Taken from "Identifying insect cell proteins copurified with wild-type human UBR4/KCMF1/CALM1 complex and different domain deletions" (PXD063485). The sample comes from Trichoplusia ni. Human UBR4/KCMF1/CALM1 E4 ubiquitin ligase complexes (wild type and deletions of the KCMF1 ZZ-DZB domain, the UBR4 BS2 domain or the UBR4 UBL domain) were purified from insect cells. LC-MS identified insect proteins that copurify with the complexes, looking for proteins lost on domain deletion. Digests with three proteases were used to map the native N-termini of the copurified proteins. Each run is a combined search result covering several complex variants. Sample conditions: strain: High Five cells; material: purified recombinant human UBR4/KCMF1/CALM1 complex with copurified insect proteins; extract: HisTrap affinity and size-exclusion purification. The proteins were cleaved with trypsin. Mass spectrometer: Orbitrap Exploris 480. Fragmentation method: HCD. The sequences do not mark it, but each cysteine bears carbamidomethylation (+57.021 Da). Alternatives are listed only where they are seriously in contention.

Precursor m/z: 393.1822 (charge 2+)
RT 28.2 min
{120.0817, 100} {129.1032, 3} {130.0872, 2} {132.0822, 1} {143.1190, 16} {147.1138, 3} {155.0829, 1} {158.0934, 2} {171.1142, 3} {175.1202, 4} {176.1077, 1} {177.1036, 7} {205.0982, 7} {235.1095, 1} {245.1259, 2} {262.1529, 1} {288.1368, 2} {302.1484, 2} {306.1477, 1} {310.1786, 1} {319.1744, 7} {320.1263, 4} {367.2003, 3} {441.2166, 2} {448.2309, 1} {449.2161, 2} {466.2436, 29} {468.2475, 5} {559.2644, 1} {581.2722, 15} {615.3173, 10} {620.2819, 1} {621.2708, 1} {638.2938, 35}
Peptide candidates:
#1 FGDFGSR [99%]
Modifications: none | Chemical formula: C35H48N10O11 | Error: -0.7 ppm | Bonds covered: 6 of 6 | Order taken from the database: none
Annotated peaks:
Imm-F	120.0817
y6	638.2938
y4	466.2436
y5	581.2722
y3	319.1744
a2	177.1036
b2	205.0982
b3	320.1263
y1	175.1202
y1-NH3	158.0934
y4-NH3	449.2161
y3-NH3	302.1484
y2-NH3	245.1259
y6-H2O	620.2819
y2	262.1529
y6-NH3	621.2708
y4-H2O	448.2309